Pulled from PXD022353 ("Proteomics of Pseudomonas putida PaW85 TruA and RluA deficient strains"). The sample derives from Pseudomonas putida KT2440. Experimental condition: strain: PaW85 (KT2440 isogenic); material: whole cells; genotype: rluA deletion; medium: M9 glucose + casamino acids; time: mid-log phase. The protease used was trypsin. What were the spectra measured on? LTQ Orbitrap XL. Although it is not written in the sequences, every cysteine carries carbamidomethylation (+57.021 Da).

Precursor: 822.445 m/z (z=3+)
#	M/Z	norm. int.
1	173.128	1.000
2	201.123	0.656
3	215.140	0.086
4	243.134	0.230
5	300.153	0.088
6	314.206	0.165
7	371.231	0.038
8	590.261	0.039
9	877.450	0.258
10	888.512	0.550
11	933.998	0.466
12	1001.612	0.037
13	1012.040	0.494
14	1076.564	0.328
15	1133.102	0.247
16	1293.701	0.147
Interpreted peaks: a2 = 173.128; b2 = 201.123; internal-LE-CO = 215.140; internal-LE = 243.134; internal-LEG = 300.153; b3 = 314.206; y15^2 = 877.450; y8 = 888.512; y16^2 = 933.998; y18^2 = 1012.040; y19^2 = 1076.564; y20^2 = 1133.102; y11 = 1293.701
Possible sequences:
* SILEGVLLDTMYEIPSKKDVSK 90%
Modified residues: none
Chemical formula: C110H185N25O36S
Intensity explained: 98%
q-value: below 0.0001
From protein: ATP-dependent Clp protease ATP-binding subunit ClpX (clpX, Q88KI9)
Position in protein: 390-411
Neutral mass: 2464.313 Da
Order taken from the database: S1-I2, G5-V6, L8-M11, Y12-I14, P15-K22